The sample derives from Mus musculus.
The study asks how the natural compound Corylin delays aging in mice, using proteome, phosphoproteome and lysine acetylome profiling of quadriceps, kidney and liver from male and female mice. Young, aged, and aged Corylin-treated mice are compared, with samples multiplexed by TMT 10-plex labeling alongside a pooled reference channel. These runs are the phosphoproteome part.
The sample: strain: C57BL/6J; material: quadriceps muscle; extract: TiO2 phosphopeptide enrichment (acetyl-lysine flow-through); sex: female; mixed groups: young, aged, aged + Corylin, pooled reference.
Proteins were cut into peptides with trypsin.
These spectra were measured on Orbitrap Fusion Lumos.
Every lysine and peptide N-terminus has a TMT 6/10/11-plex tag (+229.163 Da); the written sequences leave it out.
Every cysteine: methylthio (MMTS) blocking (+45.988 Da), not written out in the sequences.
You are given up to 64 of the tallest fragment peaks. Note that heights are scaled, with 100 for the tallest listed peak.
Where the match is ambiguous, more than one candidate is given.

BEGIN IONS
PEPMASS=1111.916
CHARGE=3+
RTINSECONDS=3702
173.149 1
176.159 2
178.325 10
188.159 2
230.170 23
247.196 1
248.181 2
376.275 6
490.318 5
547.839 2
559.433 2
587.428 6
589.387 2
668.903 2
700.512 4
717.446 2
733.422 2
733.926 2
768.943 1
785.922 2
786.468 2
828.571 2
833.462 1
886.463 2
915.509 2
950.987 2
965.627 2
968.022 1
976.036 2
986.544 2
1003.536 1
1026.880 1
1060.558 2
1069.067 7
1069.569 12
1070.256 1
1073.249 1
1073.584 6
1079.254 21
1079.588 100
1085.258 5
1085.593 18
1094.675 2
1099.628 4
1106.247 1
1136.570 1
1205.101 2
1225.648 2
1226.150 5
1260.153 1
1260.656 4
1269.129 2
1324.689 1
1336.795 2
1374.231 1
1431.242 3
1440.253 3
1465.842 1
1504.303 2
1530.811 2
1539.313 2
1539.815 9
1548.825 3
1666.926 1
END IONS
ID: KIQHELEEAEERADIAES(ph)QVNK
Confidence: 0.50
Next best: KLQHELEEAEERADIAES(ph)QVNK (0.50)
These differ only by I and L, which have the same mass.
Fragment annotation, assuming the first:
| m/z | ion |
|---|---|
| 230.170 | intact tag |
| 376.275 | y1 |
| 490.318 | y2 |
| 547.839 | b5++ |
| 559.433 | a1 |
| 587.428 | b1 |
| 589.387 | y3 |
| 668.903 | b7++ |
| 700.512 | b2 |
| 717.446 | y4 |
| 733.422 | b8++ |
| 733.926 | b8++ 13C |
| 768.943 | b9++ |
| 785.922 | y12-H3PO4++ |
| 786.468 | y5-H3PO4 |
| 828.571 | b3 |
| 833.462 | b10++ |
| 915.509 | y6-H3PO4 |
| 965.627 | b4 |
| 976.036 | b12++ |
| 986.544 | y7-H3PO4 |
| 1060.558 | b14-NH3++ |
| 1069.067 | b14++ |
| 1069.569 | b14++ 13C |
| 1079.254 | prec-H3PO4+++ |
| 1094.675 | b5 |
| 1099.628 | y8-H3PO4 |
| 1106.247 | prec-NH3+++ |
| 1225.648 | b17++ |
| 1226.150 | b17++ 13C |
| 1260.153 | b18-H3PO4++ |
| 1336.795 | b7 |
| 1465.842 | b8 |